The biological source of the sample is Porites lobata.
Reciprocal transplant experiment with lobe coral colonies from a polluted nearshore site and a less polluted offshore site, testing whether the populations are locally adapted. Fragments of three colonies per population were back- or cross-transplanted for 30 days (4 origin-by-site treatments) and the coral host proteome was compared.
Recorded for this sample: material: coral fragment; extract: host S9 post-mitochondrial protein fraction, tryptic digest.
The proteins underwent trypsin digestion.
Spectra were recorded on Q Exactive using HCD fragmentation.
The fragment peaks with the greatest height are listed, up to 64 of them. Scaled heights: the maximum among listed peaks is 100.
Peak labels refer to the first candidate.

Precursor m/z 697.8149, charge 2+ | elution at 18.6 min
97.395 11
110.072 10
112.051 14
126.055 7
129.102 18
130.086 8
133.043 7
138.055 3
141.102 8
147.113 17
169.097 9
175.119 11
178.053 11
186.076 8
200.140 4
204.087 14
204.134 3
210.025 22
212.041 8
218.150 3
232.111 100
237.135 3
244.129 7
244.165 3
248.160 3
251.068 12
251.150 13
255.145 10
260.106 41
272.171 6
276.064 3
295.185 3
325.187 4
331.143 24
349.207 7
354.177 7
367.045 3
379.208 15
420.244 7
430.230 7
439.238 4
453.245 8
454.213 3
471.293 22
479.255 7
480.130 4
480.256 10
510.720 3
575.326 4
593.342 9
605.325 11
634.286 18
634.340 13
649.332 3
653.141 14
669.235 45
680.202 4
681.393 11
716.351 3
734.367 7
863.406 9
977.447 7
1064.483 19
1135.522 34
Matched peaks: 147.11 [y1], 248.16 [y2], 349.21 [y3], 420.24 [y4], 605.33 [y6], 734.37 [y7], 863.41 [y8], 977.45 [y9], 1064.48 [y10], 1135.52 [y11], 260.11 [b2], 331.14 [b3], 129.10 [y1-H2O], 130.09 [y1-NH3], 716.35 [y7-H2O], 133.04 [a1], 232.11 [a2]
Best hit: C(cam)VASNEEGQATTK [99%]
PTMs: carbamidomethylation on C1
Elemental formula: C54H91N17O24S
Error: +0.6 ppm
Explained intensity: 43%
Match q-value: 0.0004
Protein match: Muscle M-line assembly protein unc-89 (PLOB_00014037, A0ABN8R5U4)
Species: Porites lobata
Observed mass: 1393.615 Da
Stretches of unproven order: C1-V2, G8-Q9